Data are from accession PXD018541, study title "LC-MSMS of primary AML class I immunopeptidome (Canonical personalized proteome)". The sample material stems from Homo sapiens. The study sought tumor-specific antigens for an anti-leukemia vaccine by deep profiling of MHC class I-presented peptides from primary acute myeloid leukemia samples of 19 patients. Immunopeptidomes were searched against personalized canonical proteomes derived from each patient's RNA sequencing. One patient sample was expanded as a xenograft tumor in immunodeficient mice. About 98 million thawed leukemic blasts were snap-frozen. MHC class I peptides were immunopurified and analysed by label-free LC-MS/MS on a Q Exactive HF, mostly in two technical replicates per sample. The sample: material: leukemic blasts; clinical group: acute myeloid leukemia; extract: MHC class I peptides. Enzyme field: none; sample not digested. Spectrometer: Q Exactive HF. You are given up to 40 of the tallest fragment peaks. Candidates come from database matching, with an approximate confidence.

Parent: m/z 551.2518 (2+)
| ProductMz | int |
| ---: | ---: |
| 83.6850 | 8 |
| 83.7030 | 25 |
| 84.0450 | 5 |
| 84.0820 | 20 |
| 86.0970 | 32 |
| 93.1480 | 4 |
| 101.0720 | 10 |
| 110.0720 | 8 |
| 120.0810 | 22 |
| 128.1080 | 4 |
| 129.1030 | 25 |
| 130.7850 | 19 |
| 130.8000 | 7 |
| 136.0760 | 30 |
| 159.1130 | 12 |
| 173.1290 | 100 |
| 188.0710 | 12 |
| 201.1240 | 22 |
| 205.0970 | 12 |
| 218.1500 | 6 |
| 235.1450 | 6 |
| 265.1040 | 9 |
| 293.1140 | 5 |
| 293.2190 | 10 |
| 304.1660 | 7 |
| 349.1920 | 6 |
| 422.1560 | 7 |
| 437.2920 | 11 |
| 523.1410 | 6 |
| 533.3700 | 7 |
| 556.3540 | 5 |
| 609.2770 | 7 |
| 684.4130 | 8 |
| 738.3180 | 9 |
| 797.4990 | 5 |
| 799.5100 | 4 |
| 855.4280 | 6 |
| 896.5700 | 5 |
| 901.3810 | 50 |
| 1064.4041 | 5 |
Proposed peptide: TVYEEMMAK
P(correct): 99%
Precursor mass error: +0.8 ppm; Matched intensity: 52%; Protein match: Mitochondrial glycine transporter (SLC25A38, Q96DW6); Residues whose order the peaks leave open: T1-V2, E5-M6, A8-K9
Peak identities:
218.15 y2
349.19 y3
609.28 y5
738.32 y6
901.38 y7
201.12 b2
129.10 y1-H2O
173.13 a2
293.11 int YE
422.16 int YEE
84.05 E-H2O immonium
84.08 K-NH3 immonium
136.08 Y immonium